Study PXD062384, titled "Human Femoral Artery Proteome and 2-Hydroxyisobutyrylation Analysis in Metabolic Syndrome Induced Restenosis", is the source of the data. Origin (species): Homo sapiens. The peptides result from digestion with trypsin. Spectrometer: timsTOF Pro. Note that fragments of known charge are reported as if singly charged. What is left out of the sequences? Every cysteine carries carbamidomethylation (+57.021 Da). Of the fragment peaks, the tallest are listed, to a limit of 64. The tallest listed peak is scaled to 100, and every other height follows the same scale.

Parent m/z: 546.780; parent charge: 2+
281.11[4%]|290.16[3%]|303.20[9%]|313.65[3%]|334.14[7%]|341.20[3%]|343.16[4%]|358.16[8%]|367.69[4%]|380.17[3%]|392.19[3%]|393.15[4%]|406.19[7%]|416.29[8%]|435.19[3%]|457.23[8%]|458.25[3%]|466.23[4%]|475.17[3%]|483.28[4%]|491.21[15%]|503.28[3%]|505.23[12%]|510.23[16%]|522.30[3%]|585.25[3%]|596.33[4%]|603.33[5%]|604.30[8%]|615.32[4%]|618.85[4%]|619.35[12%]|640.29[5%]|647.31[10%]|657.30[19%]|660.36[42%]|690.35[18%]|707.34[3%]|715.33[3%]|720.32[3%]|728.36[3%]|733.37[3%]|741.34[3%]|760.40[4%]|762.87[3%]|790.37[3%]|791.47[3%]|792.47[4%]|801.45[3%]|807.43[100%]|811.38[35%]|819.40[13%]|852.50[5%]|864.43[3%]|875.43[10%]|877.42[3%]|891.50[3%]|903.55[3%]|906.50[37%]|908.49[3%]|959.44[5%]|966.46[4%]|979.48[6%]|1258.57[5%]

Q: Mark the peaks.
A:
303.20: y3
416.29: y4
660.36: y6
807.43: y7
906.50: y8
790.37: b7
457.23: internal N[+0.9840]ELV
491.21: internal EVFN[+0.9840]
505.23: internal FN[+0.9840]EL

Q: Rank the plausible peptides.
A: GEVFN[+0.9840]ELVGK
Conf.: 95%

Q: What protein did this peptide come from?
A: Integrin beta-1 (ITGB1, P05556), residues 229 to 238.

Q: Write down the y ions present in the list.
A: y3, y4, y6, y7 and y8.

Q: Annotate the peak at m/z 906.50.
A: m/z 906.50 = y8; the last 8 residues (VFNELVGK), charge 1+.

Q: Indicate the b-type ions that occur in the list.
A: b7.